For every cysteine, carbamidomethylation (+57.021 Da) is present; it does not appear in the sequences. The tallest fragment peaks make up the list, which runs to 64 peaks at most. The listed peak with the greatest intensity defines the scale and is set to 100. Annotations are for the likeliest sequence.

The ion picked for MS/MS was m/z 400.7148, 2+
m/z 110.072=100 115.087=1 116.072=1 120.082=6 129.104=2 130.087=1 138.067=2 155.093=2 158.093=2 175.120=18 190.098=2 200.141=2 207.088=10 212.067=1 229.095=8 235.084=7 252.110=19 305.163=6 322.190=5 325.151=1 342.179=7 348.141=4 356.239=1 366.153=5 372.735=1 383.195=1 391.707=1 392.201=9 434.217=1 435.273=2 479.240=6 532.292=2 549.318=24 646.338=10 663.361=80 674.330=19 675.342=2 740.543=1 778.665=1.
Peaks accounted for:
mz,ion
175.120,y1 +R
322.190,y2 +F
435.273,y3 +I
549.318,y4 +N
663.361,y5 +N
252.110,b2 +HN
366.153,b3 +N
479.240,b4 +I
158.093,y1-NH3
305.163,y2-NH3
532.292,y4-NH3
646.338,y5-NH3
235.084,b2-NH3
348.141,b3-H2O
391.707,parent-H2O++
392.201,parent-NH3++
229.095,NN internal
342.179,NNI internal
110.072,imm. H
120.082,imm. F
Call: HNNIFR
Confidence: 99%
Lower-ranked matches: n/a
Modifications: none; Mass error: +7.6 ppm; Protein: Calmodulin-lysine N-methyltransferase (CAMKMT, Q7Z624)

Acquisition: The sample under study is from Homo sapiens. Proteolysis was carried out with trypsin. Fragmentation: HCD.